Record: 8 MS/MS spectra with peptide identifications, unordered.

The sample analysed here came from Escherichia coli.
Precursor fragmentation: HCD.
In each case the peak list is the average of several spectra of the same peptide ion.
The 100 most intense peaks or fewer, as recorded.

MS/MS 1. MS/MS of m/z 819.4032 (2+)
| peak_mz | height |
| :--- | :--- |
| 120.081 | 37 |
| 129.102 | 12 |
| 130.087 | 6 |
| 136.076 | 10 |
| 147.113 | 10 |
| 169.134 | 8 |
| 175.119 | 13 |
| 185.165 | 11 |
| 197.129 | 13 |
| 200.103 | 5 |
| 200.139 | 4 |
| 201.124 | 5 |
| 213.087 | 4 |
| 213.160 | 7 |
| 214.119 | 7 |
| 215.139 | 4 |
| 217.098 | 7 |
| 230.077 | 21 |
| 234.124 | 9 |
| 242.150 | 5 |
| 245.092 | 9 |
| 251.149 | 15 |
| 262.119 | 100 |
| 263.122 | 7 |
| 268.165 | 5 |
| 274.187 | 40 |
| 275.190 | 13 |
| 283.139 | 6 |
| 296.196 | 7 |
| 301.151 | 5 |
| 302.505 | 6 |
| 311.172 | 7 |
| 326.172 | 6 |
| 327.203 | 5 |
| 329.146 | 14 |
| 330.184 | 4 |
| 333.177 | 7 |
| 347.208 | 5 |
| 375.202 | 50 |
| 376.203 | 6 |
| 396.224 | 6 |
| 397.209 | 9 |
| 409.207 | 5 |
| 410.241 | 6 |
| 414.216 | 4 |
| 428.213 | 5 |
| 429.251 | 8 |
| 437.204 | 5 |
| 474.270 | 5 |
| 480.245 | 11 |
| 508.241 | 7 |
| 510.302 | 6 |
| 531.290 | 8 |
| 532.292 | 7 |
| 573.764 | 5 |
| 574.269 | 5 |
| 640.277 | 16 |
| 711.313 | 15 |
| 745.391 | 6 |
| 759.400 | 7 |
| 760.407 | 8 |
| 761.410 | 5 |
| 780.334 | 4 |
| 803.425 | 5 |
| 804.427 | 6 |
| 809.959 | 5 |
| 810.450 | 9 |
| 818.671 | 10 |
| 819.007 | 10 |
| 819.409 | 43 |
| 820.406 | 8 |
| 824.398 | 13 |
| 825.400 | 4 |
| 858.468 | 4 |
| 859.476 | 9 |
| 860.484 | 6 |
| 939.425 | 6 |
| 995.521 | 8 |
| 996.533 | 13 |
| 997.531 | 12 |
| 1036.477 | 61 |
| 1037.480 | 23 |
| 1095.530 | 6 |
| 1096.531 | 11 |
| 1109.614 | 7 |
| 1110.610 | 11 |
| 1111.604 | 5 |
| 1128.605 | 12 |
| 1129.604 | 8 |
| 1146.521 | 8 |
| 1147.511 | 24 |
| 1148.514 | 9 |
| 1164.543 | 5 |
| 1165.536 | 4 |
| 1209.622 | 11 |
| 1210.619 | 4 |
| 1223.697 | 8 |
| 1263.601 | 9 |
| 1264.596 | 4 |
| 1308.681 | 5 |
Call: FNLVQPDIAC(cam)FGEK
Probability: 0.99
Other candidates: none
PTMs: carbamidomethylation on C10
Formula: C74H112N18O22S
Backbone bonds with an ion: 11 of 13
Species: Escherichia coli
Interpreted peaks: b2 = 262.119 | y9 = 1036.477 | b3 = 375.202 | p++ = 819.409 | imm F = 120.081 | y10-NH3 = 1147.511 | y9 M+1 = 1037.480 | y5 = 640.277 | y6 = 711.313 | y7 = 824.398 | y1-H2O = 129.102 | y4 = 480.245 | int(LV-CO) = 185.165 | y1 = 147.113 | a2 = 234.124 | y10-NH3 M+1 = 1148.514 | b2-NH3 = 245.092 | int(PDIA) = 397.209 | y11 = 1263.601 | y10-H2O = 1146.521 | int(LV) = 213.160 | b2 M+1 = 263.122 | y3 = 333.177 | y1-NH3 = 130.087 | b3 M+1 = 376.203 | int(PDI) = 326.172 | y8 = 939.425 | y10-H2O++ = 573.764 | int(NLV) = 327.203 | y10 = 1164.543 | a3 = 347.208 | b4 = 474.270 | y10-H2O++ M+1 = 574.269 | y7 M+1 = 825.400 | y11 M+1 = 1264.596 | int(PD) = 213.087 | y10 M+1 = 1165.536

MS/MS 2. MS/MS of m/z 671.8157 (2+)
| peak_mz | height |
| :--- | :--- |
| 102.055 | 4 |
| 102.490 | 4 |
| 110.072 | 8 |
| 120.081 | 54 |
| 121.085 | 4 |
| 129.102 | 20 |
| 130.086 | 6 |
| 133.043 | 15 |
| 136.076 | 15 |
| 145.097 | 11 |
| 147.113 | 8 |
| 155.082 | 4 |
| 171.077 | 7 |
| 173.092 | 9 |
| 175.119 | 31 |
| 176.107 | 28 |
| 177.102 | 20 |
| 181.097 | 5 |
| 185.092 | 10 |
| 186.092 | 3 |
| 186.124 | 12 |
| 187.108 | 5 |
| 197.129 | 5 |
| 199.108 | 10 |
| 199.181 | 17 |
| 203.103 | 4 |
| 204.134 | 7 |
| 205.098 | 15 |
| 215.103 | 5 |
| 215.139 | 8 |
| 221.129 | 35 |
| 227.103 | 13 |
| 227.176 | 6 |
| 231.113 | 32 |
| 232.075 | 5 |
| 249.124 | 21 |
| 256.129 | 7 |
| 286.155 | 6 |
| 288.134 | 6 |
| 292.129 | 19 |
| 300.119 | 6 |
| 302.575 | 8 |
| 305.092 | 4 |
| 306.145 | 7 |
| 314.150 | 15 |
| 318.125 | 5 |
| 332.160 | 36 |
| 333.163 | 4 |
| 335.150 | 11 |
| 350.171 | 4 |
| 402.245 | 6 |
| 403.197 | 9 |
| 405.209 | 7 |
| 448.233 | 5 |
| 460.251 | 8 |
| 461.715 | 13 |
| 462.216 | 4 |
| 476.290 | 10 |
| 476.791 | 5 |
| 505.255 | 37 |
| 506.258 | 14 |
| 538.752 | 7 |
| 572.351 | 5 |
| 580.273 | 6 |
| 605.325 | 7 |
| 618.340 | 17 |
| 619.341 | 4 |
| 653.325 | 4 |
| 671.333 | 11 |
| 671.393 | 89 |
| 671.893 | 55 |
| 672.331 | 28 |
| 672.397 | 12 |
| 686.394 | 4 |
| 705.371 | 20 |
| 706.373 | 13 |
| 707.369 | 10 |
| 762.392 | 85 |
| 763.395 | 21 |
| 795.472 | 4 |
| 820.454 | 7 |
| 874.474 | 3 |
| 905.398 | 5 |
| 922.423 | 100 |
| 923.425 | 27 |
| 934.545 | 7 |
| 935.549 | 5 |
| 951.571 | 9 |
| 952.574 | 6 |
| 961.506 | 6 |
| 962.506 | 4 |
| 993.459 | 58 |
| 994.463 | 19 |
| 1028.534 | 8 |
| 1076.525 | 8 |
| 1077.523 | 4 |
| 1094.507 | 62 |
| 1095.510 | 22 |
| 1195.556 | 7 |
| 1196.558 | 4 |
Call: FTTAC(cam)GSLGLC(cam)R
Probability: 0.99
Other candidates: none
PTMs: carbamidomethylation on C5 and carbamidomethylation on C11
Formula: C55H91N17O18S2
Backbone bonds with an ion: 11 of 11
Interpreted peaks: y8 = 922.423 | y7 = 762.392 | y10 = 1094.507 | y9 = 993.459 | imm F = 120.081 | y4 = 505.255 | b3-H2O = 332.160 | a2 = 221.129 | b2-H2O = 231.113 | y1 = 175.119 | y8 M+1 = 923.425 | y10 M+1 = 1095.510 | b2 = 249.124 | y7 M+1 = 763.395 | y6 = 705.371 | y9 M+1 = 994.463 | y5 = 618.340 | imm C(cam) = 133.043 | y4 M+1 = 506.258 | y6 M+1 = 706.373 | y8++ = 461.715 | int(TA-CO) = 145.097 | y2 = 335.150 | int(TT-H2O) = 185.092 | y6 M+2 = 707.369 | b4-H2O = 403.197 | int(TA) = 173.092 | y11 = 1195.556 | y10-H2O++ = 538.752 | y2-NH3 = 318.125 | y3 = 448.233 | int(AC(cam)) = 232.075 | y8-NH3 = 905.398 | imm F M+1 = 121.085 | y8++ M+1 = 462.216 | int(TT) = 203.103 | y11 M+1 = 1196.558 | int(C(cam)GS) = 305.092 | b3 = 350.171 | b3-H2O M+1 = 333.163 | int(TA-H2O) = 155.082 | y5 M+1 = 619.341

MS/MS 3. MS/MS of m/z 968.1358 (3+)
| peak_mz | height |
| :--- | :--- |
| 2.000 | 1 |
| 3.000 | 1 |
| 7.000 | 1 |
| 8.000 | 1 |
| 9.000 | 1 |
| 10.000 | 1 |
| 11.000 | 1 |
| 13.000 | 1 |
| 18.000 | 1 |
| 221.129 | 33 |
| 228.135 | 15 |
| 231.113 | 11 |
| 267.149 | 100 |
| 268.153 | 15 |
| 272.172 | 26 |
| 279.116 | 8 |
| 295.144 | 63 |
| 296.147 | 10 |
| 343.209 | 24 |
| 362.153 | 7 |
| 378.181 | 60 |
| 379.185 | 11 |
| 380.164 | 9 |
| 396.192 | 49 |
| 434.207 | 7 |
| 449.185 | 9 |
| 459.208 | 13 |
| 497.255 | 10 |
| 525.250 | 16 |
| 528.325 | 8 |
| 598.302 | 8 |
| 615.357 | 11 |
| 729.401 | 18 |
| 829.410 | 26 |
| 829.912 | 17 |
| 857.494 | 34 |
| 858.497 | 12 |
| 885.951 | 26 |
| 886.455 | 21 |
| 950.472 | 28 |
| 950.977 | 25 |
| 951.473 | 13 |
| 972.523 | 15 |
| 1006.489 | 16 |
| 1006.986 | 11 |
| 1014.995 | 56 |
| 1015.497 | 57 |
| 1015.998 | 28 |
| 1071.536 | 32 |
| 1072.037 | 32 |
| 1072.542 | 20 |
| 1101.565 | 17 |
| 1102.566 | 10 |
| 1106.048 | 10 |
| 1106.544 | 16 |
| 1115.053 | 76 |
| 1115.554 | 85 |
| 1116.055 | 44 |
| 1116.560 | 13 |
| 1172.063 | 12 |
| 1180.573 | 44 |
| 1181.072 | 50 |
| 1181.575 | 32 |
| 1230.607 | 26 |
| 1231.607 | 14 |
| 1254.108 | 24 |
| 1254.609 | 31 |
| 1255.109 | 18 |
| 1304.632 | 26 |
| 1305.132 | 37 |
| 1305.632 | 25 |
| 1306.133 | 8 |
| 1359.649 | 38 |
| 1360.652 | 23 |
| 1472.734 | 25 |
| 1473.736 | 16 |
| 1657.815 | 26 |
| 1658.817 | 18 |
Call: FFTFMSIEEINALEEEDKNSGKAPR
Probability: 0.99
Other candidates: none
PTMs: none
Formula: C128H196N32O43S
Backbone bonds with an ion: 19 of 24
Species: Escherichia coli
Interpreted peaks: a2 = 267.149 | y20++ M+1 = 1115.554 | y20++ = 1115.053 | b2 = 295.144 | b3-H2O = 378.181 | y18++ M+1 = 1015.497 | y18++ = 1014.995 | y21++ M+1 = 1181.072 | b3 = 396.192 | y21++ = 1180.573 | y20++ M+2 = 1116.055 | y23++ M+1 = 1305.132 | y8 = 857.494 | y21++ M+2 = 1181.575 | y19++ = 1071.536 | y19++ M+1 = 1072.037 | y22++ M+1 = 1254.609 | y18++ M+2 = 1015.998 | y17++ = 950.472 | y15++ = 829.410 | y11 = 1230.607 | y16++ = 885.951 | y2 = 272.172 | y23++ = 1304.632 | y15 = 1657.815 | y23++ M+2 = 1305.632 | y17++ M+1 = 950.977 | y13 = 1472.734 | y22++ = 1254.108 | y3 = 343.209 | y16++ M+1 = 886.455 | y19++ M+2 = 1072.542 | y7 = 729.401 | y15 M+1 = 1658.817 | y22++ M+2 = 1255.109 | y15++ M+1 = 829.912 | y10 = 1101.565 | y13 M+1 = 1473.736 | b4-H2O = 525.250 | y20-NH3++ = 1106.544 | y18-NH3++ = 1006.489 | int(IN) = 228.135 | y9 = 972.523 | a2 M+1 = 268.153 | y11 M+1 = 1231.607 | y20++ M+3 = 1116.560 | int(SIEE) = 459.208 | y17++ M+2 = 951.473 | y21-NH3++ = 1172.063 | y8 M+1 = 858.497 | b3-H2O M+1 = 379.185 | y6 = 615.357 | y18-NH3++ M+1 = 1006.986 | y10 M+1 = 1102.566 | y20-H2O++ = 1106.048 | b2 M+1 = 296.147 | int(TFM) = 380.164 | y5 = 528.325 | int(FM) = 279.116 | y23++ M+3 = 1306.133 | int(TFM-H2O) = 362.153

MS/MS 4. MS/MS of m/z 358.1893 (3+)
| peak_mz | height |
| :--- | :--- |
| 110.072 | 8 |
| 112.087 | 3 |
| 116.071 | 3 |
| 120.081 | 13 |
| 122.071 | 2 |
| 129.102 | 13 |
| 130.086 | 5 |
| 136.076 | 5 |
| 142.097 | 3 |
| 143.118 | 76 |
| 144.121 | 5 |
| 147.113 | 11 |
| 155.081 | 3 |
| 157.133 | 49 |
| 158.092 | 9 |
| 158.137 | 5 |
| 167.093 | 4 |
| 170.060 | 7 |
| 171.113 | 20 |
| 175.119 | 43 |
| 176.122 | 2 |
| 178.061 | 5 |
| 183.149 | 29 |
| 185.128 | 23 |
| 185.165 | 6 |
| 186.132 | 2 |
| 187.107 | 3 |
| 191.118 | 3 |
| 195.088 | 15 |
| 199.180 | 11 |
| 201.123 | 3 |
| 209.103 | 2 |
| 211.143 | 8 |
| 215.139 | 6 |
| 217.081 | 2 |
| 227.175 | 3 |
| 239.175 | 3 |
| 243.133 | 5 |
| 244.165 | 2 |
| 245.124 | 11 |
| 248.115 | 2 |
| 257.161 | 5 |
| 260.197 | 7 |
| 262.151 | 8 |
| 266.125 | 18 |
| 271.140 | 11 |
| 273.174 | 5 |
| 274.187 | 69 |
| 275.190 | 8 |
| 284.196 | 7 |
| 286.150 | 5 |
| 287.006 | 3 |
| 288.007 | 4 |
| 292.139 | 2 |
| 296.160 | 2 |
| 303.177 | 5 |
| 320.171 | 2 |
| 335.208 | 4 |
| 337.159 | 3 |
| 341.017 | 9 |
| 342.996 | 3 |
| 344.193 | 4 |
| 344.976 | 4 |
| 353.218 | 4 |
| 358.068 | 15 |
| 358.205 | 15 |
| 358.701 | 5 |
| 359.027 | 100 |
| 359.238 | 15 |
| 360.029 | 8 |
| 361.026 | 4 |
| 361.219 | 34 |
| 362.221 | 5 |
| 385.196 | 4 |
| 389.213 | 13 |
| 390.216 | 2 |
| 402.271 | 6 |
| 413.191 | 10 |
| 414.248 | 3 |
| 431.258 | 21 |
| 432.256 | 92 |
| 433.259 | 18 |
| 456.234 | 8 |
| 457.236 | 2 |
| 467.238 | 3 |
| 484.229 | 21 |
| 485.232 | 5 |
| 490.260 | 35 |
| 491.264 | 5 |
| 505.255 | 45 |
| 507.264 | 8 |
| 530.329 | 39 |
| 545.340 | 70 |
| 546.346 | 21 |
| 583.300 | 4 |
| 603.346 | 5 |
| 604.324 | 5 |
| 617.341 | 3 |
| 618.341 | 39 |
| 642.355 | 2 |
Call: GHAFAVTDVR
Probability: 0.99
Other candidates: none
PTMs: none
Formula: C47H73N15O14
Backbone bonds with an ion: 8 of 9
Species: Escherichia coli
Interpreted peaks: y2 = 274.187 | y1 = 175.119 | y4 = 490.260 | b5 = 484.229 | b3 = 266.125 | b2 = 195.088 | imm F = 120.081 | y3 = 389.213 | b4 = 413.191 | y1-NH3 = 158.092 | y2 M+1 = 275.190 | a5 = 456.234 | imm H = 110.072 | y4 M+1 = 491.264 | b5 M+1 = 485.232 | y2-NH3 = 257.161 | b6 = 583.300 | a2 = 167.093 | a4 = 385.196 | imm R-NH3 = 112.087 | a5 M+1 = 457.236 | y3 M+1 = 390.216 | y6-H2O = 642.355 | b3-H2O = 248.115 | y1 M+1 = 176.122

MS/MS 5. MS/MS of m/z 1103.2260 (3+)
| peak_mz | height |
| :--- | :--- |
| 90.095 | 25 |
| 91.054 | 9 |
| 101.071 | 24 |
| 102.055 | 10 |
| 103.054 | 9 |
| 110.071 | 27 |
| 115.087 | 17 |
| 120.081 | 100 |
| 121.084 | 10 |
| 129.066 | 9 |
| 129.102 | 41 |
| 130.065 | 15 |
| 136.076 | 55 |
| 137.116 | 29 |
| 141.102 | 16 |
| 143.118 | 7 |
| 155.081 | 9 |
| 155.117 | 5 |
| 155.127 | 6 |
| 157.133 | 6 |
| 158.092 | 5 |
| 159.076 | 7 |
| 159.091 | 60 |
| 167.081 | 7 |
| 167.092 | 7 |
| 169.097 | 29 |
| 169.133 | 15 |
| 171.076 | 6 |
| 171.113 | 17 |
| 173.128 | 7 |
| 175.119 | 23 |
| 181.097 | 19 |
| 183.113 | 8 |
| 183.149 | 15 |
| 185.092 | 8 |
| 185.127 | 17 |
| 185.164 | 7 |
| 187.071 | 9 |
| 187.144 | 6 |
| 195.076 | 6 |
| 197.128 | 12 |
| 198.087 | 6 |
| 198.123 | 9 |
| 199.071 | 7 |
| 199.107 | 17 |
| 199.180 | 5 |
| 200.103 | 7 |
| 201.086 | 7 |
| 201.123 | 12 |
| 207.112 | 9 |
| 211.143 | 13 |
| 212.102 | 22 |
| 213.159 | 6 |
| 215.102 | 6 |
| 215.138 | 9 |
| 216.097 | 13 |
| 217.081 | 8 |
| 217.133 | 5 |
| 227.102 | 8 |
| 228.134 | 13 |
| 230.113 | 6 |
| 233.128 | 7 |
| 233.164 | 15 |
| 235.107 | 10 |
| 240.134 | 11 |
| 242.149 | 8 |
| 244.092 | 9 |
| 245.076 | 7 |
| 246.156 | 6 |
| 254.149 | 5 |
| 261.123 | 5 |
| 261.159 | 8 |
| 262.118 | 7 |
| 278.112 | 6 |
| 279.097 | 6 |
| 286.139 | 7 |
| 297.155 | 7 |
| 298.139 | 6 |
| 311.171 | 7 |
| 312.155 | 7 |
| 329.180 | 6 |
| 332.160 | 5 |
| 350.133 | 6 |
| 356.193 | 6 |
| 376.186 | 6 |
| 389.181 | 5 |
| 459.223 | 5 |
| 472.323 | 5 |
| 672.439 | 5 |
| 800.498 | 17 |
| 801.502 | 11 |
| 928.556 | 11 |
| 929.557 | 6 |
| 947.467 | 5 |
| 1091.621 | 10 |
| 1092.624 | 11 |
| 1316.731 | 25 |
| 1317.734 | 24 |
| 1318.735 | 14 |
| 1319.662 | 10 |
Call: FLDEKGQQPN(deam)PDFVLN(deam)FPQYQGASILLAR
Probability: 0.85
Other candidates: none
PTMs: deamidation on N10 and deamidation on N16
Formula: C152H227N37O46
Backbone bonds with an ion: 10 of 28
Species: Escherichia coli
Interpreted peaks: imm F = 120.081 | imm Y = 136.076 | y12 = 1316.731 | imm Q = 101.071 | y12 M+1 = 1317.734 | y1 = 175.119 | y8 = 800.498 | a2 = 233.164 | y12 M+2 = 1318.735 | int(GAS) = 216.097 | y9 = 928.556 | y10 M+1 = 1092.624 | y8 M+1 = 801.502 | imm E = 102.055 | y10 = 1091.621 | imm F M+1 = 121.084 | b2 = 261.159 | y9 M+1 = 929.557 | y2 = 246.156 | b3 = 376.186 | int(GAS-H2O) = 198.087 | int(GASI) = 329.180 | int(PDFV) = 459.223 | y1-NH3 = 158.092 | int(PQY) = 389.181 | y4 = 472.323 | y6 = 672.439

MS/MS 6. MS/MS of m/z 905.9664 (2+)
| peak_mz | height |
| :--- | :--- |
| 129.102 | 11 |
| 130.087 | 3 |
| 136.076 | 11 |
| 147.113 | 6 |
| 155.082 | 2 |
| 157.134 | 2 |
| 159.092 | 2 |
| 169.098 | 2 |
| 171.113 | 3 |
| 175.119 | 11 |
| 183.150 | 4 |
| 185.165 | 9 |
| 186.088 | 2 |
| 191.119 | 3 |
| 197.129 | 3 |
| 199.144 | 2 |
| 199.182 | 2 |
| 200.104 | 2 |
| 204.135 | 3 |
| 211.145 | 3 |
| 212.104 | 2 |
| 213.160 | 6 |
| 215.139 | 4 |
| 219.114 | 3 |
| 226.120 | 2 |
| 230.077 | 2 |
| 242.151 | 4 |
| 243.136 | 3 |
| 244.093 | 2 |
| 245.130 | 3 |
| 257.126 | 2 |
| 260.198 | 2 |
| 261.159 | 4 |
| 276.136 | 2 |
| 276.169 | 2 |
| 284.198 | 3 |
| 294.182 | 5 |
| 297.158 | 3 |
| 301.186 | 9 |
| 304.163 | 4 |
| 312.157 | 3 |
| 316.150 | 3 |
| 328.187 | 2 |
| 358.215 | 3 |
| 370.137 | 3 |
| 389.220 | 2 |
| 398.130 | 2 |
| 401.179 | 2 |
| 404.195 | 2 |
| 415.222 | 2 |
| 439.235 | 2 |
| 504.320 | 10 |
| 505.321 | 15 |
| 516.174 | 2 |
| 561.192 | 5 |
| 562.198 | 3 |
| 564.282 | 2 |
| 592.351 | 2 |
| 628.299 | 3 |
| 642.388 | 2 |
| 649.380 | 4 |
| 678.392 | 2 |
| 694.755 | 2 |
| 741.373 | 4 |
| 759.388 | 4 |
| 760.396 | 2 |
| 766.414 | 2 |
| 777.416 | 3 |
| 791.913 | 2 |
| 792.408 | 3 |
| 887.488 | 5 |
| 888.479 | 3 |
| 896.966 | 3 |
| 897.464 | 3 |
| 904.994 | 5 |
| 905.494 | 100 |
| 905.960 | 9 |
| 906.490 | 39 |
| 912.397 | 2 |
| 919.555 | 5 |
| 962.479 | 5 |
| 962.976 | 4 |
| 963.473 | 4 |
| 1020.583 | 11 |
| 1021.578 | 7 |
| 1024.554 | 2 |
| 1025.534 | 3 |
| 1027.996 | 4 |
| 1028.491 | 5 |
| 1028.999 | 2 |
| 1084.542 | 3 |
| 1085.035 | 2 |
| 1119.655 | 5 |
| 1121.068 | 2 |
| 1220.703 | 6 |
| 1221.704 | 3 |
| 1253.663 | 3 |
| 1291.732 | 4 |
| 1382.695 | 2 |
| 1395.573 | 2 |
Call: EVTVEDLMKEVVTYR
Probability: 0.99
Other candidates: none
PTMs: none
Formula: C79H131N19O27S
Backbone bonds with an ion: 8 of 14
Species: Escherichia coli
Interpreted peaks: y1 = 175.119 | imm Y = 136.076 | p++ = 905.960 | y12++ = 741.373 | y13++ M+1 = 792.408 | p-NH3++ = 897.464 | y8 = 1025.534 | b3-H2O = 312.157 | y10 = 1253.663 | p-H2O++ = 896.966 | b11-H2O++ = 628.299 | y13++ = 791.913 | y11 = 1382.695 | y3 = 439.235 | y6 = 766.414

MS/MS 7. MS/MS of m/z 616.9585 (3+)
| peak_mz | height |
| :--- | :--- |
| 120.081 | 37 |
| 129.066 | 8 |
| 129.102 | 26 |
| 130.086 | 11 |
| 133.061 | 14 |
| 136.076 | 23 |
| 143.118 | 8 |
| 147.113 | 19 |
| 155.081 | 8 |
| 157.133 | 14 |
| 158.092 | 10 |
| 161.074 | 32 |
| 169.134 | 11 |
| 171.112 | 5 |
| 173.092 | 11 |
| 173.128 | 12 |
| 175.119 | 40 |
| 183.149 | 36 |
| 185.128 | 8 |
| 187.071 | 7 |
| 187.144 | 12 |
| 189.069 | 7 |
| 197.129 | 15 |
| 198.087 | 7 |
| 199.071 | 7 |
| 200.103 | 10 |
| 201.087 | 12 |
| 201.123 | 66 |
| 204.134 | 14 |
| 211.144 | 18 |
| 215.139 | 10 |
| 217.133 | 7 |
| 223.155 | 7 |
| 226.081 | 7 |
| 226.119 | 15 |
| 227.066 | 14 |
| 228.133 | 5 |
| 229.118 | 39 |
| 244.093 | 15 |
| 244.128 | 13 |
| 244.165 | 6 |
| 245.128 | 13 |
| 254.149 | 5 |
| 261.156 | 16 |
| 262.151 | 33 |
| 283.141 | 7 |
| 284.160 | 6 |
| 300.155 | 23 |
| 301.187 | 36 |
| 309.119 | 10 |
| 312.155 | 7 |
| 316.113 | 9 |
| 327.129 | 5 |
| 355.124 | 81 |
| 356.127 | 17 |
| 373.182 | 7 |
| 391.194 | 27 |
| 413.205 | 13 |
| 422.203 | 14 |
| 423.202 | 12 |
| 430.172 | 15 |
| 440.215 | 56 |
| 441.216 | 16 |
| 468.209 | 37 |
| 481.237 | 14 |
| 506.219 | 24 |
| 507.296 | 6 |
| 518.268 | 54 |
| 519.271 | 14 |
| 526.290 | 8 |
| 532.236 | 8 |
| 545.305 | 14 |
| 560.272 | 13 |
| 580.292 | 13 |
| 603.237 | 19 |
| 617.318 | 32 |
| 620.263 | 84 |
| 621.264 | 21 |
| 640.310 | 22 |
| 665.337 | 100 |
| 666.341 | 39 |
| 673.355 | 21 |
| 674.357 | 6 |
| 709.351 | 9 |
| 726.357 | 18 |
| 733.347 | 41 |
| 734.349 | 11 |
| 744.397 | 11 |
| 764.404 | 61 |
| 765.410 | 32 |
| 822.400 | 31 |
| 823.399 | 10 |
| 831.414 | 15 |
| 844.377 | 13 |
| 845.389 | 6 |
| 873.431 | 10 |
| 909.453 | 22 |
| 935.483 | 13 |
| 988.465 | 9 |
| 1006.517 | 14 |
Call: FPVSELAEDQLNDESR
Probability: 0.99
Other candidates: none
PTMs: none
Formula: C78H121N21O31
Backbone bonds with an ion: 12 of 15
Species: Escherichia coli
Interpreted peaks: y5 = 620.263 | y6 = 733.347 | y1 = 175.119 | imm F = 120.081 | y2 = 262.151 | y3 = 391.194 | y4 = 506.219 | y5 M+1 = 621.264 | b6 = 673.355 | y5-NH3 = 603.237 | y7-H2O++ = 422.203 | b5 = 560.272 | int(PVSE) = 413.205 | y7-NH3 = 844.377 | b2 = 245.128 | y6 M+1 = 734.349 | b7 = 744.397 | b8 = 873.431 | y1-NH3 = 158.092 | int(AED) = 316.113 | b9 = 988.465 | int(PVSEL) = 526.290 | y3-H2O = 373.182 | a2 = 217.133 | int(PVS) = 284.160 | b6 M+1 = 674.357 | y7-NH3 M+1 = 845.389

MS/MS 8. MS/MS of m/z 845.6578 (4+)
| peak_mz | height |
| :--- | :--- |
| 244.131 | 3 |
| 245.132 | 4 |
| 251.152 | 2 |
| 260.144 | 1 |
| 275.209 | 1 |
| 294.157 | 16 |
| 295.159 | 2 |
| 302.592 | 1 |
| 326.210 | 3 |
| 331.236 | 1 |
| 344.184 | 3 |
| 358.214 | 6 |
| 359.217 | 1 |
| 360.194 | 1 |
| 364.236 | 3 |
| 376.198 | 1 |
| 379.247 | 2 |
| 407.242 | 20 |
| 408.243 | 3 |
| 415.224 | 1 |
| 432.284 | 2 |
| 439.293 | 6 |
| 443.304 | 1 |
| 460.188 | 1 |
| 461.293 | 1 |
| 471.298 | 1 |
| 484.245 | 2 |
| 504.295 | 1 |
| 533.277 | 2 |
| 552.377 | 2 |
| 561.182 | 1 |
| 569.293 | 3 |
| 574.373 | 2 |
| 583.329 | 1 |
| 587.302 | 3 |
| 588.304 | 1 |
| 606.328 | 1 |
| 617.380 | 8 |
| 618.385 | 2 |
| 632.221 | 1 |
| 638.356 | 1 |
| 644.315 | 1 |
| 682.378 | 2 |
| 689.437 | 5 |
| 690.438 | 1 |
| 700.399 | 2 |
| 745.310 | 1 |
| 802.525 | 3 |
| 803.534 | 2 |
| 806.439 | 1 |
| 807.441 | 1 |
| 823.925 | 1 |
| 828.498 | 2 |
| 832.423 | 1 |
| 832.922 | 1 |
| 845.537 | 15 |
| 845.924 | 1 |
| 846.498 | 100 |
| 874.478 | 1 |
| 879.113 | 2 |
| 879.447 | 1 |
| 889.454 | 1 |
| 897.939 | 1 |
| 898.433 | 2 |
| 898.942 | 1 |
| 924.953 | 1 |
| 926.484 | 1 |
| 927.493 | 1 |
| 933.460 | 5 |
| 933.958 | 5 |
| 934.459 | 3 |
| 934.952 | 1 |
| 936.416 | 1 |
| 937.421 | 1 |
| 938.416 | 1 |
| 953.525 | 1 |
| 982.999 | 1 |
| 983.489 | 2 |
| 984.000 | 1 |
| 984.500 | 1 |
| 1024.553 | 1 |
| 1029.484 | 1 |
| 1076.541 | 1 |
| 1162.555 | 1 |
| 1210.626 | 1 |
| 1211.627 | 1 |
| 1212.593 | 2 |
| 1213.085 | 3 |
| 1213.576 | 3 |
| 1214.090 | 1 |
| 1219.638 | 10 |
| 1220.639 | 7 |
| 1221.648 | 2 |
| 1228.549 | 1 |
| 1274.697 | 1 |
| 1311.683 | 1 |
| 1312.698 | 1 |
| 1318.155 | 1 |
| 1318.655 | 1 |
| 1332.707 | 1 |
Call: GC(cam)IAIAC(cam)PITGDWVAMTNHTWAFSIAEMKK
Probability: 0.90
Other candidates: none
PTMs: carbamidomethylation on C2 and carbamidomethylation on C7
Formula: C150H231N39O42S4
Backbone bonds with an ion: 12 of 29
Species: Escherichia coli
Interpreted peaks: y16++ = 933.460 | y16++ M+1 = 933.958 | y16++ M+2 = 934.459 | y21++ M+1 = 1213.085 | y21++ M+2 = 1213.576 | y17++ M+1 = 983.489 | y21++ = 1212.593 | y15++ M+1 = 898.433 | y8 = 953.525 | y16++ M+3 = 934.952 | y5 = 606.328 | y21++ M+3 = 1214.090 | y10 = 1210.626 | y10 M+1 = 1211.627 | y9 = 1024.553 | y17++ M+2 = 984.000 | y16-NH3++ = 924.953 | y11 M+1 = 1312.698 | y14++ M+1 = 832.922 | y14++ = 832.423 | y15++ = 897.939 | y17++ = 982.999 | y11 = 1311.683 | y2 = 275.209 | y7 = 806.439 | y17++ M+3 = 984.500 | y15++ M+2 = 898.942 | y14-NH3++ = 823.925 | y7 M+1 = 807.441